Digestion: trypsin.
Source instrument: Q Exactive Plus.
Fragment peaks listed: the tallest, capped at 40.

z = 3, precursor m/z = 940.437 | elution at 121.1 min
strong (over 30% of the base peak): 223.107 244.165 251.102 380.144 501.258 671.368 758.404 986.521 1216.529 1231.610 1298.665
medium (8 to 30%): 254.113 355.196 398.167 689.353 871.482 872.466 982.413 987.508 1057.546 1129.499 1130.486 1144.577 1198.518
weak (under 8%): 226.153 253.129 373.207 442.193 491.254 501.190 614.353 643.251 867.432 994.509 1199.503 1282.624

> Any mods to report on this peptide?
No reportable modification.

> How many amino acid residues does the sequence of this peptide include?
27 residues long.

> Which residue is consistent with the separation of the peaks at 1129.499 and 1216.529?
For a gap of 87.030, the match is serine (S), with residue mass 87.032.

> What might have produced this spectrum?
KNFTFNDDFSPSSTSSADLSGLGAEPK (secure, 99%)

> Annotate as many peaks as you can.
m/z 226.153: y2-H2O
m/z 244.165: y2
m/z 355.196: y3-H2O
m/z 373.207: y3
m/z 491.254: b4
m/z 501.258: y5
m/z 614.353: y6
m/z 671.368: y7
m/z 758.404: y8
m/z 871.482: y9
m/z 982.413: b8
m/z 986.521: y10
m/z 1057.546: y11
m/z 1129.499: b9
m/z 1144.577: y12
m/z 1198.518: b10-H2O
m/z 1199.503: b10-NH3
m/z 1216.529: b10
m/z 1231.610: y13

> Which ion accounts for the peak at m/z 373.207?
The peak at m/z 373.207 is y3: the last 3 residues (EPK), charge 1+.

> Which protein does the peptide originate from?
Neurabin-1 (Ppp1r9a, H3BJD6), residues 1125 to 1151.

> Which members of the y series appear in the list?
y2, y3, y5, y6, y7, y8, y9, y10, y11, y12 and y13.